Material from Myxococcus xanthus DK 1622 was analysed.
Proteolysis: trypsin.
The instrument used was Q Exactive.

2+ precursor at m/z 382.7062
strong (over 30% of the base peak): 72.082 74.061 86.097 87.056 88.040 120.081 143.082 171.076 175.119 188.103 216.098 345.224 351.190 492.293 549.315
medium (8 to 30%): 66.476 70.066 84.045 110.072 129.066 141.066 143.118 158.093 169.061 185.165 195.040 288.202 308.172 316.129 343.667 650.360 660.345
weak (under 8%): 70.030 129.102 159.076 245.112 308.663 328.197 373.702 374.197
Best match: NTGFGIR
Conf.: 0.99
Alternative assignments: none
Elemental formula: C33H53N11O10 | Error: +0.2 ppm | Stretches of unproven order: none
What each peak is: y5 549.315, y3 345.224, imm L/I 86.097, a1 87.056, a2 188.103, y1 175.119, imm F 120.081, y4 492.293, imm T 74.061, b2 216.098, y6 650.360, y1-NH3 158.093, int(TG-H2O) 141.066, y2 288.202, y3-NH3 328.197, precursor-H2O^2+ 373.702, int(TG) 159.076